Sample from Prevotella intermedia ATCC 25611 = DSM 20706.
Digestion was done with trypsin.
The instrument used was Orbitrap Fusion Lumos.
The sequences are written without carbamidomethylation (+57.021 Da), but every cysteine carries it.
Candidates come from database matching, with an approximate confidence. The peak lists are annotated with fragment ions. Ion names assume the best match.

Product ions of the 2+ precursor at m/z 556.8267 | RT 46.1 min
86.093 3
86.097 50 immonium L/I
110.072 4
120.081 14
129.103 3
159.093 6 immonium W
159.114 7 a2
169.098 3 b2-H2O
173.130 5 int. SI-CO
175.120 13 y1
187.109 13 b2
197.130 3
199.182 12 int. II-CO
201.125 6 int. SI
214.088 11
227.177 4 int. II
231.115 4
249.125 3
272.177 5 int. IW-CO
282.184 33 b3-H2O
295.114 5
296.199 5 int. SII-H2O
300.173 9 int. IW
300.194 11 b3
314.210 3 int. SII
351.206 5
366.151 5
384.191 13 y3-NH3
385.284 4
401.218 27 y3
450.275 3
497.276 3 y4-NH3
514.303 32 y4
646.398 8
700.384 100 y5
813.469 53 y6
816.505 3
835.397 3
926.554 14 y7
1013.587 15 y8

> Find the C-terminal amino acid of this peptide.
Arginine, written R.

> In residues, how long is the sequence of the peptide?
The peptide is 9 residues long.

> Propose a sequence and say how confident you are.
VSIIWLPER, very high
Likely also present: FM(+15.99)AVPVVFGK, charge 2, m/z 555.80; its peaks: 295.114: b2 | 351.206: y3 | 366.151: b3 | 450.275: y4 | 646.398: y6 | 816.505: y8